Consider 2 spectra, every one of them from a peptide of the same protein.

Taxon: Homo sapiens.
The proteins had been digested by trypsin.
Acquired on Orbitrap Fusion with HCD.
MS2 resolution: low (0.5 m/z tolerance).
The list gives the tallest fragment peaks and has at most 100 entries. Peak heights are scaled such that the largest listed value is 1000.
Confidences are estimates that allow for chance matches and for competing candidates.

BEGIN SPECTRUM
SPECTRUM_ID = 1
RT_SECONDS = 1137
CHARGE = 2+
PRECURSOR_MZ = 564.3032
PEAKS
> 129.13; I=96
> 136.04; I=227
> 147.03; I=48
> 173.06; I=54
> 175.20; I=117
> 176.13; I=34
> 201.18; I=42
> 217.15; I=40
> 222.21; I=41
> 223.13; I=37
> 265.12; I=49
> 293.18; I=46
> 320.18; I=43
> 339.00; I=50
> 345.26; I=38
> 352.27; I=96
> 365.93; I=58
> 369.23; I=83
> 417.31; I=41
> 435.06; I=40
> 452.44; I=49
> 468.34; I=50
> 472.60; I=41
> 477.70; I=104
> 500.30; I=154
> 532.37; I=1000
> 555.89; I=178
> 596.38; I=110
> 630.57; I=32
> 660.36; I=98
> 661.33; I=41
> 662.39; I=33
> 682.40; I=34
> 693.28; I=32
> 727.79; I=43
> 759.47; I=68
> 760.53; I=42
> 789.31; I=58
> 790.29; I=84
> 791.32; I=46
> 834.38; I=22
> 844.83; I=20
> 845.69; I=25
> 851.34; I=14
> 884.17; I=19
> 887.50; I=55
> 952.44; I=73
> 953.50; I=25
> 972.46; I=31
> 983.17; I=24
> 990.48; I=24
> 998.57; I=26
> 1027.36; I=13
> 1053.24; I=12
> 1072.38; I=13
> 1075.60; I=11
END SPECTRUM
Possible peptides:
* M(ox)IRDNLPPR (strong, 85%)
Fragment matches: y1 175.20, y3-NH3 352.27, y3 369.23, b3 417.31, b4 532.37, y5 596.38, b6 759.47, b6 13C 760.53

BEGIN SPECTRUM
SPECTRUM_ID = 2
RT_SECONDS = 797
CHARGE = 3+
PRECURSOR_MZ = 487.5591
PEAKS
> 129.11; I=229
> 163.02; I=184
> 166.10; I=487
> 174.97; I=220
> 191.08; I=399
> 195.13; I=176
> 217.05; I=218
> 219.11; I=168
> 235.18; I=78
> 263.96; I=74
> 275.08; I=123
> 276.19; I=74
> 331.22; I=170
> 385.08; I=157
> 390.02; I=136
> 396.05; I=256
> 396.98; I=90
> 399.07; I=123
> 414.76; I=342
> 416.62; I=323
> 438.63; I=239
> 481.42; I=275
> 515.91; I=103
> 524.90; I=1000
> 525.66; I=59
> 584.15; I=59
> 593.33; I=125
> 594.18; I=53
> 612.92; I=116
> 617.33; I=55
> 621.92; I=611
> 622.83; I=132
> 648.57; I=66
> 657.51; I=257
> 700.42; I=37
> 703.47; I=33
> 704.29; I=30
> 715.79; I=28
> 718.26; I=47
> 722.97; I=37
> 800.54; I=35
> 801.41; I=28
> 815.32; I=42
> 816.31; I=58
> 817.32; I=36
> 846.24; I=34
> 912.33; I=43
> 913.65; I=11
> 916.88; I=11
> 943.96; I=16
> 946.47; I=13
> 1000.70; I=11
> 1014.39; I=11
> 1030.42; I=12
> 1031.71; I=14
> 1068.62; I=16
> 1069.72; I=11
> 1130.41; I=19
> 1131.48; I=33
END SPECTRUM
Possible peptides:
* FAGHSEAGGGSGDRR (very strong, 99%)
Fragment matches: y2²⁺ 166.10, y1 174.97, a2 191.08, b2 219.11, y2 331.22, y12³⁺ 396.05, y13³⁺ 414.76, y9²⁺ 416.62, y14³⁺ 438.63, y10²⁺ 481.42, y11-H2O²⁺ 515.91, y11²⁺ 524.90, y12²⁺ 593.33, y13-H2O²⁺ 612.92, y13²⁺ 621.92, y14²⁺ 657.51, b7 700.42, y9-NH3 815.32, b13 1130.41

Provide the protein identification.
Serine/threonine-protein kinase PAK 4 (PAK4, O96013).

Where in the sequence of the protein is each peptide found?
FAGHSEAGGGSGDRR (138-152), MIRDNLPPR (526-534).

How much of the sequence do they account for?
Coverage by residue: 24 of 591 (4%).